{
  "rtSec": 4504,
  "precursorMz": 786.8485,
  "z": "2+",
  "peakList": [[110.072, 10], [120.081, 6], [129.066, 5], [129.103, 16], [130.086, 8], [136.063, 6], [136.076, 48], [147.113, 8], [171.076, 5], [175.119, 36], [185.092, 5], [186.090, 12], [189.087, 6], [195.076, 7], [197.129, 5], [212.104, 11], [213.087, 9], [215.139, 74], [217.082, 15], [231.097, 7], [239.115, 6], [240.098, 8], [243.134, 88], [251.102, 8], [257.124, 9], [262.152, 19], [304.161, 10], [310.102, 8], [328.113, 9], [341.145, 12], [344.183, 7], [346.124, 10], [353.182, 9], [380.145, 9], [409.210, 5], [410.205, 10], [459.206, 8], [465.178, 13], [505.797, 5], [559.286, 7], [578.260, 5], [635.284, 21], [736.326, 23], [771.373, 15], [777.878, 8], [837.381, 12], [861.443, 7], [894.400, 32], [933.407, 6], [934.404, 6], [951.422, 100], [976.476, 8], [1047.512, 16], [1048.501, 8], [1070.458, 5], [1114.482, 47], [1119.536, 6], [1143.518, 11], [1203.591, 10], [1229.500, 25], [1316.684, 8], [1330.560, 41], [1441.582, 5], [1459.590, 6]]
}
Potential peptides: unassigned
Measured neutral mass: 1571.682 Da

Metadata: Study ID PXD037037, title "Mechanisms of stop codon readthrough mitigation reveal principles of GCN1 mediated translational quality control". Species in the dataset: Caenorhabditis elegans and Homo sapiens. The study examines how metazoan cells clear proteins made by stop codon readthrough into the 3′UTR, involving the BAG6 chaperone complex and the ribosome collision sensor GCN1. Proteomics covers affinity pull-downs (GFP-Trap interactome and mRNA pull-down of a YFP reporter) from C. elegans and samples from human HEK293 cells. The protein sample was treated with trypsin for digestion. Fragmentation by HCD; spectra measured on Q Exactive HF.